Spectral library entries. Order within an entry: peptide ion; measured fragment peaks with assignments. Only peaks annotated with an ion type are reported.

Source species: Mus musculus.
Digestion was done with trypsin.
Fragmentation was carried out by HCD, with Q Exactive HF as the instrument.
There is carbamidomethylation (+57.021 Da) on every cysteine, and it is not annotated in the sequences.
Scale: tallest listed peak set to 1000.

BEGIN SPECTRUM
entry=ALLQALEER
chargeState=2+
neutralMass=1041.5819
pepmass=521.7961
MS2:
617.32|1000 [y5] 157.13|963 [a2] 175.12|765 [y1] 745.38|723 [y6] 185.13|692 [b2] 858.46|559 [y7] 304.16|405 [y2] 728.36|348 [y6-NH3] 546.29|290 [y4] 242.15|258 [internal LQ]
433.20|175 [y3] 199.18|173 [internal LL-CO] 158.09|167 [y1-NH3] 364.19|134 [y6-H2O²⁺] 727.37|120 [y6-H2O] 313.19|112 [internal LQA] 243.13|104 [internal LE] 225.12|77 [internal LE-H2O] 287.13|76 [y2-NH3] 215.14|69 [internal LE-CO]
200.10|67 [internal QA] 298.21|64 [b3] 227.17|59 [internal LL]
END SPECTRUM
Assignment confidence: 99%

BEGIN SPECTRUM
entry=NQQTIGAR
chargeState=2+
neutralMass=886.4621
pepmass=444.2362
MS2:
303.18|1000 [y3] 175.12|973 [y1] 645.37|910 [y6] 517.31|862 [y5] 416.26|506 [y4] 226.08|406 [b2-NH3] 158.09|306 [y1-NH3] 243.11|294 [b2] 286.15|247 [y3-NH3] 378.21|182 [y7-H2O²⁺]
225.10|170 [b2-H2O] 756.40|143 [y7-NH3] 246.15|83 [y2] 215.11|69 [a2]
END SPECTRUM
Assignment confidence: 99%